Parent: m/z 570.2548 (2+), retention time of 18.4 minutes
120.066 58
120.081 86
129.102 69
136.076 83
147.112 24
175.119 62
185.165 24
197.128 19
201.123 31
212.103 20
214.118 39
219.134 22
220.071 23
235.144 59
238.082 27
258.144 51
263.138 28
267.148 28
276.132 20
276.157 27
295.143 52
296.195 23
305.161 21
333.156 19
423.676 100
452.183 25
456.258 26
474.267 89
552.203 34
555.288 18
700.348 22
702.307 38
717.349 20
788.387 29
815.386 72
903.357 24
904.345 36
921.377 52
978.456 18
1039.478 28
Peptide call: FQM[Oxidation]EPNTGVT 0.98
Modified residues: oxidation on M3
Formula: C48H74N12O18S
Calculated mass: 1138.4965 Da
Intensity explained: 30%
Bonds covered: 6 of 9
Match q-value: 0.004
Neutral mass: 1138.495 Da
Peptide ends: one end was not made by the enzyme
Assigned peaks:
y1: 120.066
y2: 219.134
y3: 276.157
y7: 717.349
b2: 276.132
b4: 552.203
b8: 921.377
y2-H2O: 201.123
y3-H2O: 258.144
b8-H2O: 903.357
b8-NH3: 904.345
imm. F: 120.081

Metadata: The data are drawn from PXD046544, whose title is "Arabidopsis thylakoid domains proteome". Sample: Arabidopsis thaliana. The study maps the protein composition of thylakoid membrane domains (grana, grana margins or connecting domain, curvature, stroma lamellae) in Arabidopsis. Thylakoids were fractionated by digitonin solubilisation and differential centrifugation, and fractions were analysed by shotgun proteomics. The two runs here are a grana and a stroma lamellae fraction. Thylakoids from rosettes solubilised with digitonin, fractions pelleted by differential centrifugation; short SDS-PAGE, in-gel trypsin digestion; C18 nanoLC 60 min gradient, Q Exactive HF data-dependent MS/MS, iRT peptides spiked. Recorded for this sample: strain: Col-0; genotype: wild type; material: thylakoid stroma lamellae fraction. Digest: trypsin. Fragmentation | HCD.